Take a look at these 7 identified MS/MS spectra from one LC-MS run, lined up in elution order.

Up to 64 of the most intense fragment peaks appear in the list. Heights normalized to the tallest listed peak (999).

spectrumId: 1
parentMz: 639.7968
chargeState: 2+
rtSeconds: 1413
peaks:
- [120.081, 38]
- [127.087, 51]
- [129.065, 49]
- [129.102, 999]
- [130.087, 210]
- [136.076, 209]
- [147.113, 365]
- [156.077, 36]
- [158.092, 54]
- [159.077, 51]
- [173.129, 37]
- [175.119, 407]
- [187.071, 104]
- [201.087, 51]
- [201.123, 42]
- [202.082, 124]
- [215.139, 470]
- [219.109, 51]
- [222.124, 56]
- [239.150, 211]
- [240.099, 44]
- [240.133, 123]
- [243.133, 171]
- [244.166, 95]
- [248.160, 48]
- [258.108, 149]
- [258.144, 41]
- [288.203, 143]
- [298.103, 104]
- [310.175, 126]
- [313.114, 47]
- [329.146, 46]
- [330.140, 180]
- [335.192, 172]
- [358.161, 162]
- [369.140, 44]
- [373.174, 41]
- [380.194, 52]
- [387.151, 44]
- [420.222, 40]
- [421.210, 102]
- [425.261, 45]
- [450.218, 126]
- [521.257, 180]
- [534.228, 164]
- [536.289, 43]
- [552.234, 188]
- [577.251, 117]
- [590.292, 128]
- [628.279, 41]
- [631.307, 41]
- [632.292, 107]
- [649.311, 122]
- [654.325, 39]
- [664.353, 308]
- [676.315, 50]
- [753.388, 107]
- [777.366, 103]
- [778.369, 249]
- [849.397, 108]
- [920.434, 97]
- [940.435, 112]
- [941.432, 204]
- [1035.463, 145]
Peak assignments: 129.10 y(1)-H2O | 215.14 a(2) | 147.11 y(1) | 778.37 y(7) | 130.09 y(1)-NH3 | 521.26 y(5) | 335.19 y(3) | 243.13 b(2) | 358.16 b(3) | 258.11 int. DAA | 1035.46 y(10) | 450.22 y(4) | 649.31 y(6) | 849.40 y(8) | 632.29 y(6)-NH3 | 920.43 y(9) | 248.16 y(2) | 329.15 int. AEQ | 387.15 int. EDAA | 631.31 y(6)-H2O
Best hit: IEDAAEQADSTK picked at isotope +1
Confidence: 0.99
Monoisotopic mass: 1276.5783 Da
Order taken from the database: I1-E2

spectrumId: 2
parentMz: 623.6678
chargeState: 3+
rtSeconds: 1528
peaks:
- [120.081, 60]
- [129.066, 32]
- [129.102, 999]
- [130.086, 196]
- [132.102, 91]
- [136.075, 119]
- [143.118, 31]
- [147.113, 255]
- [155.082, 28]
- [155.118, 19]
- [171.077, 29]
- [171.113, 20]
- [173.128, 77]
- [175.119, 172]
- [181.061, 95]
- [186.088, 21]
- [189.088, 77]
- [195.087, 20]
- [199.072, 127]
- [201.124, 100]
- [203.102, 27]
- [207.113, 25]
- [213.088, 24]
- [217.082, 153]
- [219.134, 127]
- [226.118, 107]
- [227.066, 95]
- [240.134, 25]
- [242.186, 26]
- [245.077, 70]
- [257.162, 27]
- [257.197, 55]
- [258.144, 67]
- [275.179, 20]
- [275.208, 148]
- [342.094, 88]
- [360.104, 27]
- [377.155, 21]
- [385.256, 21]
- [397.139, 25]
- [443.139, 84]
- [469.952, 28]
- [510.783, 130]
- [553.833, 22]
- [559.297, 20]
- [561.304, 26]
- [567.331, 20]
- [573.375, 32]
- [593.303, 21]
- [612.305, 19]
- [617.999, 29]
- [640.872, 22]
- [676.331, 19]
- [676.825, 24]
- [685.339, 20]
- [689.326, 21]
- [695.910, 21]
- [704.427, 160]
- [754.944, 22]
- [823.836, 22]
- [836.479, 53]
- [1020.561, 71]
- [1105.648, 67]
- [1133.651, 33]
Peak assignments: 129.10 y(1)-H2O | 147.11 y(1) | 130.09 y(1)-NH3 | 704.43 y(12)²⁺ | 217.08 a(2) | 275.21 y(2) | 227.07 b(2)-H2O | 342.09 b(3)-H2O | 443.14 b(4)-H2O | 245.08 b(2) | 257.20 y(2)-H2O | 573.38 y(5) | 360.10 b(3) | 676.83 b(12)²⁺ | 754.94 y(13)²⁺ | 695.91 y(12)-NH3²⁺
Best hit: EDDTPQKRPLDGQIKK picked at isotope +1
Confidence: 0.90
Monoisotopic mass: 1866.9799 Da
Order taken from the database: E1-D2, P5-D11, Q13-I14

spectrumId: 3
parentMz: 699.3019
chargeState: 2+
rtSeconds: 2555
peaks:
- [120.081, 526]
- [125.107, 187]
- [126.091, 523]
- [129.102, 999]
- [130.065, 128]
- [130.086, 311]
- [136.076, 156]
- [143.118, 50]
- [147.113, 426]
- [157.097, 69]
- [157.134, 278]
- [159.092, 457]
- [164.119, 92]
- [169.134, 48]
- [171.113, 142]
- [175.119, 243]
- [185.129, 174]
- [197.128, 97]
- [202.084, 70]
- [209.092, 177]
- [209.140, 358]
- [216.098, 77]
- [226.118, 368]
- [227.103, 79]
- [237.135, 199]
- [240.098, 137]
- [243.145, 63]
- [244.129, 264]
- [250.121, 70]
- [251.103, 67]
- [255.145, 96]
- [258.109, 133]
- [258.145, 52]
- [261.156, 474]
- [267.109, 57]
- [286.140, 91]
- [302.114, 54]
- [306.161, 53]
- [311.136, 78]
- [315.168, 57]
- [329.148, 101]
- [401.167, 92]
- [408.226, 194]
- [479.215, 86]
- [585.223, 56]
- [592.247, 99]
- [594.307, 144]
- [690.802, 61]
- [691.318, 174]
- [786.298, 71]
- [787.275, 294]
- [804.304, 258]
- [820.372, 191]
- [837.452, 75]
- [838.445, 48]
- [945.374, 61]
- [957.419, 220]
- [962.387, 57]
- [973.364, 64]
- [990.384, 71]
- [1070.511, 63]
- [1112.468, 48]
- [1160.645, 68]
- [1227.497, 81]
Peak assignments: 129.10 y(1)-H2O | 120.08 imm. F | 261.16 y(2) | 159.09 imm. W | 147.11 y(1) | 130.09 y(1)-NH3 | 787.28 b(7)-NH3 | 244.13 y(2)-NH3 | 804.30 b(7) | 408.23 y(3) | 691.32 y(5)-H2O | 594.31 y(4) | 171.11 b(1) | 401.17 b(3) | 286.14 b(2) | 1227.50 y(10) | 786.30 b(7)-H2O | 990.38 b(8) | 202.08 int. SN | 973.36 b(8)-NH3 | 243.15 y(2)-H2O | 962.39 a(8) | 585.22 b(5)-NH3 | 302.11 int. DW | 258.15 a(2) | 143.12 a(1) | 1112.47 y(9)
Best hit: (ac)-KDDSNSDWFNK
Confidence: 0.90
Monoisotopic mass: 1396.5895 Da
Order taken from the database: S4-D7

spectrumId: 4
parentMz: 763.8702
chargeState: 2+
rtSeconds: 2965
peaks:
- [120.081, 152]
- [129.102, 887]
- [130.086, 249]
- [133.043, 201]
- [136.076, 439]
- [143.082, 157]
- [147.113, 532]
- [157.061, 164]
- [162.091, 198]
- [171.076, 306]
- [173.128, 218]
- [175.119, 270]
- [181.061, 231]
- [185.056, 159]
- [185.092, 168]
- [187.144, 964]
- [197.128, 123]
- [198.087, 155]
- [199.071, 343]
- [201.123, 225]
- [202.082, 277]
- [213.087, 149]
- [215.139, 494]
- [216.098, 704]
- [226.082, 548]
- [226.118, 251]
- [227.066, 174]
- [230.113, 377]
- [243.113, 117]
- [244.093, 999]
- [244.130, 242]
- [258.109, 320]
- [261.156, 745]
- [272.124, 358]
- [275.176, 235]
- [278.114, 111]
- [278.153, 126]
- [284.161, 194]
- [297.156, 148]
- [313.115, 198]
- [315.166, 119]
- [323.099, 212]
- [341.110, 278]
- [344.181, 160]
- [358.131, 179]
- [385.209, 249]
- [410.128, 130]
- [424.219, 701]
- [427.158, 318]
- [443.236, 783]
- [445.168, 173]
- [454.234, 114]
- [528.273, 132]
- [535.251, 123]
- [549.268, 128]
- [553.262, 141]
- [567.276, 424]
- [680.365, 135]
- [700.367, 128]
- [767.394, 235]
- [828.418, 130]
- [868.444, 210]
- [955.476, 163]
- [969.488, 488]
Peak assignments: 244.09 b(2) | 187.14 int. IT-CO | 129.10 y(1)-H2O | 261.16 y(2) | 216.10 a(2) | 424.22 y(3) | 226.08 b(2)-H2O | 147.11 y(1) | 215.14 int. IT | 969.49 y(8) | 136.08 imm. Y | 567.28 y(4) | 427.16 b(4)-H2O | 341.11 b(3)-NH3 | 202.08 int. NS | 130.09 y(1)-NH3 | 244.13 y(2)-NH3 | 767.39 y(6) | 201.12 int. SI | 173.13 int. SI-CO | 868.44 y(7) | 358.13 b(3) | 227.07 b(2)-NH3 | 445.17 b(4) | 344.18 int. SIE(me) | 297.16 int. NSI-H2O | 680.37 y(5) | 549.27 y(4)-H2O | 197.13 int. IT-H2O | 315.17 int. NSI | 278.11 int. YN
Best hit: NENSITTSIE(me)YNK
Confidence: 0.90
Monoisotopic mass: 1525.7260 Da
Order taken from the database: N1-E2

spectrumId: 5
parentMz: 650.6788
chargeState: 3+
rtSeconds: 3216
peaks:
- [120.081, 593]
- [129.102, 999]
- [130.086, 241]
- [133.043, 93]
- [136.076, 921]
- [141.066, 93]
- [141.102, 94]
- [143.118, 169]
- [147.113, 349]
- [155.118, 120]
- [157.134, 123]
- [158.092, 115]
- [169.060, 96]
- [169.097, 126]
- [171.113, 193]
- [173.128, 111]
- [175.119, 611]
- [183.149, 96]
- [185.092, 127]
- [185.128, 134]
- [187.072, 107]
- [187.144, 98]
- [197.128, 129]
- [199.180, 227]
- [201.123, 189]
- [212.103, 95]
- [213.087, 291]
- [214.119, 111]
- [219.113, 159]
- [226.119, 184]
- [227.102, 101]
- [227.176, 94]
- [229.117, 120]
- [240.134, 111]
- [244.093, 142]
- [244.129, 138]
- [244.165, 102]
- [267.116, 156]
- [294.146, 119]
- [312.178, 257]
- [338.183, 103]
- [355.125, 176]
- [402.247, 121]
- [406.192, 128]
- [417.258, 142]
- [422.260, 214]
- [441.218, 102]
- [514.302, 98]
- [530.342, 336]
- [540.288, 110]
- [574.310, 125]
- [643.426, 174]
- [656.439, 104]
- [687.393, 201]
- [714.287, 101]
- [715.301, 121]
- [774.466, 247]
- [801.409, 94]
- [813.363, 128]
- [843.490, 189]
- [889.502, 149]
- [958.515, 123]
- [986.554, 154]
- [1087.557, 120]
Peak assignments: 129.10 y(1)-H2O | 136.08 imm. Y | 147.11 y(1) | 530.34 y(4) | 774.47 y(6) | 130.09 y(1)-NH3 | 199.18 a(2) | 643.43 y(5) | 986.55 y(8) | 889.50 y(7) | 417.26 y(3) | 227.18 b(2)
Best hit: ILDKQDYSPDMIINRK picked at isotope +1
Confidence: 0.99
Monoisotopic mass: 1948.0088 Da
Order taken from the database: D3-S8, N14-R15

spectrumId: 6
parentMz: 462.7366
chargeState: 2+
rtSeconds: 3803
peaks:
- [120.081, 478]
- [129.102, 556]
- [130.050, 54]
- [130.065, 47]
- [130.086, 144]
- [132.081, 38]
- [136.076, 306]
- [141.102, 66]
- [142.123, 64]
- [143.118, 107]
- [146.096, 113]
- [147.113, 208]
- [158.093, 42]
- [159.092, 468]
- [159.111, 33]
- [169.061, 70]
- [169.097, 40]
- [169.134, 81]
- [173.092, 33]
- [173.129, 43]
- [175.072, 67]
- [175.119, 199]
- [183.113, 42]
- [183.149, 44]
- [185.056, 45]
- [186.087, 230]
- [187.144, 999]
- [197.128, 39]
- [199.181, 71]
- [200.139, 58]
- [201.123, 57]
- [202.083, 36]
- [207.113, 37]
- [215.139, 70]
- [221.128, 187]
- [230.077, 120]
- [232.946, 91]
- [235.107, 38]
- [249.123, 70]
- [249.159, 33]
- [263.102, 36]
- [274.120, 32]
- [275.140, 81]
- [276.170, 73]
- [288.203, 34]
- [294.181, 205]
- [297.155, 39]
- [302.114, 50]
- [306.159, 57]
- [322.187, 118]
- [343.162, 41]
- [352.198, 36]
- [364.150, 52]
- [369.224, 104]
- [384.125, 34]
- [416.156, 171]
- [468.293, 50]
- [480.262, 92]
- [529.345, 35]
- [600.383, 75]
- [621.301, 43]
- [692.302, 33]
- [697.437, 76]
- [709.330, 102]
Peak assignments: 187.14 a(2) | 129.10 y(1)-H2O | 120.08 imm. F | 159.09 imm. W | 147.11 y(1) | 294.18 y(2) | 416.16 int. NDW | 130.09 y(1)-NH3 | 709.33 y(5) | 480.26 y(3) | 276.17 y(2)-H2O | 215.14 b(2) | 343.16 int. LND | 197.13 b(2)-H2O | 692.30 y(5)-NH3
Best hit: TLNDWFK picked at isotope +1
Confidence: 0.90
Monoisotopic mass: 922.4549 Da
Order taken from the database: T1-L2, N3-D4

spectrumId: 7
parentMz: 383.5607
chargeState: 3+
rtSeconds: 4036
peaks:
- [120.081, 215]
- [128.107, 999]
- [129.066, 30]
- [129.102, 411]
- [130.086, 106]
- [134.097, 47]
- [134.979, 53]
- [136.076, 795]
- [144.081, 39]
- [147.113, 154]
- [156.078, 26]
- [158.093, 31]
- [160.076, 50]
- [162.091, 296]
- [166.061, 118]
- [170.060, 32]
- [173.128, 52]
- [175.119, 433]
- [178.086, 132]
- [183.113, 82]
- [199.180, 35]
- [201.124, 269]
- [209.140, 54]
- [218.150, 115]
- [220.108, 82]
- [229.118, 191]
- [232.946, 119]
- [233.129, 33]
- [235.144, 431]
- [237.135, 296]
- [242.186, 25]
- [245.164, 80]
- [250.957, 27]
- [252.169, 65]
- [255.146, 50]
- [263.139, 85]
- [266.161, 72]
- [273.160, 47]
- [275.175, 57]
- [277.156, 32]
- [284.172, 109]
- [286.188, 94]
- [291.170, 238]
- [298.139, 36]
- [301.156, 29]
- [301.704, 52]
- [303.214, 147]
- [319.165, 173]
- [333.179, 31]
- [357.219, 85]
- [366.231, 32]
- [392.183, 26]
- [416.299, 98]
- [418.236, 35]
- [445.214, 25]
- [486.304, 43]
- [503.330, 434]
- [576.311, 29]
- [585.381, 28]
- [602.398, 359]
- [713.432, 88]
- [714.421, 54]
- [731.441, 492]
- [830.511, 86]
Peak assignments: 128.11 a(1) | 136.08 imm. Y | 731.44 y(6) | 503.33 y(4) | 175.12 y(1) | 235.14 int. YV-CO | 602.40 y(5) | 201.12 int. SL | 291.17 a(2) | 229.12 int. VE | 319.17 b(2) | 303.21 y(2) | 416.30 y(3) | 286.19 y(2)-NH3 | 713.43 y(6)-H2O | 830.51 y(7) | 263.14 int. YV | 357.22 y(6)-H2O²⁺ | 183.11 int. SL-H2O | 252.17 y(4)²⁺ | 714.42 y(6)-NH3 | 301.70 y(5)²⁺ | 173.13 int. SL-CO | 486.30 y(4)-NH3 | 418.24 b(3) | 158.09 y(1)-NH3 | 301.16 b(2)-H2O | 392.18 int. YVE | 242.19 int. LK
Best hit: (ac)-LYVEVSLKR
Confidence: 0.85
Monoisotopic mass: 1147.6601 Da
Order taken from the database: L1-Y2

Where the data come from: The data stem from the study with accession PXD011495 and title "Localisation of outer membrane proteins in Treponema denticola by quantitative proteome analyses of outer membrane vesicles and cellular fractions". Origin (species): Treponema denticola ATCC 35405. Digestion: trypsin. The instrument in this experiment was Q Exactive.